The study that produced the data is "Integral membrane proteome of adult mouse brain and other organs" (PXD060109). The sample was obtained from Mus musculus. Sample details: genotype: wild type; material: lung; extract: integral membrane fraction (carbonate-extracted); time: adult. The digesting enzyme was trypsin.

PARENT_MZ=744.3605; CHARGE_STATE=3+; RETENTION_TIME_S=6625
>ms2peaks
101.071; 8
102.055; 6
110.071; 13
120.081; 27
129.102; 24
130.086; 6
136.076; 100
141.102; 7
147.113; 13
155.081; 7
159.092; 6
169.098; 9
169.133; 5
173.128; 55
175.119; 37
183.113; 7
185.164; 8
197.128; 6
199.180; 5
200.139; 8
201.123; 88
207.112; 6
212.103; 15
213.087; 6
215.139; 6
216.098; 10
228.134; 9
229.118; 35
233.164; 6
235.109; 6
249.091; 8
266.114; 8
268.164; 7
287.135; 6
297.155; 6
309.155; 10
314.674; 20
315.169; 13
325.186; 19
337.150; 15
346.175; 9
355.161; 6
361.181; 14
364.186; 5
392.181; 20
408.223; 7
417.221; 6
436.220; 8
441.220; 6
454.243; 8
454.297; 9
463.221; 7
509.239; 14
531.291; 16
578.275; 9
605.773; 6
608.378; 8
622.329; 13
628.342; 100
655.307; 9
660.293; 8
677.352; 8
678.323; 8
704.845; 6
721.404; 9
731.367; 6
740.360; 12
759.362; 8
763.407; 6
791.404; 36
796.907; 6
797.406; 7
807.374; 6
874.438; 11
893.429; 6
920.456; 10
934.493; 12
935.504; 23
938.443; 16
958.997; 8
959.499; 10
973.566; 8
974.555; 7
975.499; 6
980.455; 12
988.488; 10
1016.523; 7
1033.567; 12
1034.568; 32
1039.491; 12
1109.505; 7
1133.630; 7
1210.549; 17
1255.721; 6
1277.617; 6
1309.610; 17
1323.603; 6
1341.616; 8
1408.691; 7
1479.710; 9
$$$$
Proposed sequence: DLYANTVLSGGTTM[Oxidation]YPGIADR [about even, 50%]; else DLYANTVLSGGTTM[Oxidation]YPGLADR [about even, 50%]
Observed mass: 2230.060 Da
Annotation (first sequence):
- 136.076: imm(Y)
- 155.081: int PG
- 175.119: y1
- 201.123: a2
- 207.112: int YA-CO
- 216.098: int NT
- 229.118: b2
- 235.109: int YA
- 249.091: int TM[Oxidation]
- 268.164: int PGI
- 287.135: int ANT
- 297.155: int NTV-H2O
- 314.674: y6^2
- 315.169: int NTV
- 361.181: y3
- 364.186: a3
- 392.181: b3
- 463.221: b4
- 531.291: y5
- 628.342: y6
- 660.293: b6-H2O
- 678.323: b6
- 759.362: b7-H2O
- 791.404: y7
- 874.438: y8-CH4SO
- 920.456: y18^2
- 938.443: y8
- 959.499: b9-H2O
- 1016.523: b10-H2O
- 1039.491: y9
- 1277.617: y13-CH4SO
- 1323.603: y13-H2O
- 1341.616: y13